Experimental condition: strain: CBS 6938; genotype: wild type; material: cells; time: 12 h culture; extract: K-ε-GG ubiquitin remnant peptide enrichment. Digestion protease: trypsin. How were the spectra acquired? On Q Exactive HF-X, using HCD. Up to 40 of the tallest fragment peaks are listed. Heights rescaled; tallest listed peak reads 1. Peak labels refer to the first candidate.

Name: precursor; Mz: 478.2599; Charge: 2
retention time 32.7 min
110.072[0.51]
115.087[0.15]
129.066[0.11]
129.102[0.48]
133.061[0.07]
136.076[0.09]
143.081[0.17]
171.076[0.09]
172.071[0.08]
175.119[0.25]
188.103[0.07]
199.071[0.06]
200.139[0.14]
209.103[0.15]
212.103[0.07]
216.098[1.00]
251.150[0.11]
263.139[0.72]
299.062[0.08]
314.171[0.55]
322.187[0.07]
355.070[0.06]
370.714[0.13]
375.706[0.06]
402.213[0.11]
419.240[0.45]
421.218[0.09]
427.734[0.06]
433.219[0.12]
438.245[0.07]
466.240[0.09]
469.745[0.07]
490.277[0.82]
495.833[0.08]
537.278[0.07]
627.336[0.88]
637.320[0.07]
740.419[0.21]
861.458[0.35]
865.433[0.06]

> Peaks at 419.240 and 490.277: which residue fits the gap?
The difference is 71.037, which corresponds to alanine (A), residue mass 71.037.

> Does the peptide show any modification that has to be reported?
None to report.

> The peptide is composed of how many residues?
8 residues in total.

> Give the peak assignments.
| m/z | ion |
|---|---|
| 175.119 | y(1) |
| 322.187 | y(2) |
| 419.240 | y(3) |
| 490.277 | y(4) |
| 627.336 | y(5) |
| 314.171 | y(5)^2+ |
| 740.419 | y(6) |
| 370.714 | y(6)^2+ |
| 427.734 | y(7)^2+ |
| 216.098 | b(2) |
| 466.240 | b(4) |
| 537.278 | b(5) |
| 402.213 | y(3)-17 |
| 199.071 | b(2)-17 |
| 188.103 | a(2) |
| 438.245 | a(4) |
| 469.745 | prec-17^2+ |
| 209.103 | HA internal |
| 251.150 | IH internal |
| 110.072 | H immonium |

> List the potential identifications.
TNIHAPFR
Conf.: 99%

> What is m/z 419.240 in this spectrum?
Ion y(3) is the peak at m/z 419.240: the last 3 residues (PFR), charge 1+.

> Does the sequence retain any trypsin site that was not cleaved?
Zero.